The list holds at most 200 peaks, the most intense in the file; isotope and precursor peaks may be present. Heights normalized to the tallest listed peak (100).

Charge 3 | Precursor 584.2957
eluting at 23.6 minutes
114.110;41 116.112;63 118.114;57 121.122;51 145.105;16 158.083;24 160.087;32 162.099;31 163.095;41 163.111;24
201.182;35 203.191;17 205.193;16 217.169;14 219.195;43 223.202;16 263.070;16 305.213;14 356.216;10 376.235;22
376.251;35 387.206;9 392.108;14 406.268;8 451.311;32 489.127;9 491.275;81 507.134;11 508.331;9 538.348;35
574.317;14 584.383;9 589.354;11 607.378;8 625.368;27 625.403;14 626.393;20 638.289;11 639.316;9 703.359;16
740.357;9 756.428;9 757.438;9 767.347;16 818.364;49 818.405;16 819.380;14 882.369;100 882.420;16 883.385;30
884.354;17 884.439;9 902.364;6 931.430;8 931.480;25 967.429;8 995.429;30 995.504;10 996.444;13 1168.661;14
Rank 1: (itraq8)-ADM(ox)EDLMSSK(itraq8) 0.99
Share of listed intensity explained: 43%
Cleavages seen: 8 of 9
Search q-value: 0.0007
Source protein: Myosin heavy chain 10 (MYH10, A0ABI7Z1Y0)
Species: Felis catus
Observed mass: 1749.865 Da
What each peak is: reporter = 114.11, reporter = 116.11, reporter = 118.11, reporter = 121.12, cleaved tag = 305.21, b(1) = 376.25, DM(ox)E internal = 392.11, y(1) = 451.31, b(2) = 491.28, DM(ox)ED internal = 507.13, y(2) = 538.35, y(3)-H2O = 607.38, y(3) = 625.37, y(4) = 756.43, b(4) = 767.35, b(5) = 882.37

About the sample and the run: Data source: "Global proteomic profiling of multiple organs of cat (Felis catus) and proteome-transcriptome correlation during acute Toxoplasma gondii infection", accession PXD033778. Sample origin: Felis catus. Experimental condition: time: 7 days post-infection. Peptides were produced with trypsin as the protease. The mass spectrometer used for acquisition was TripleTOF 5600.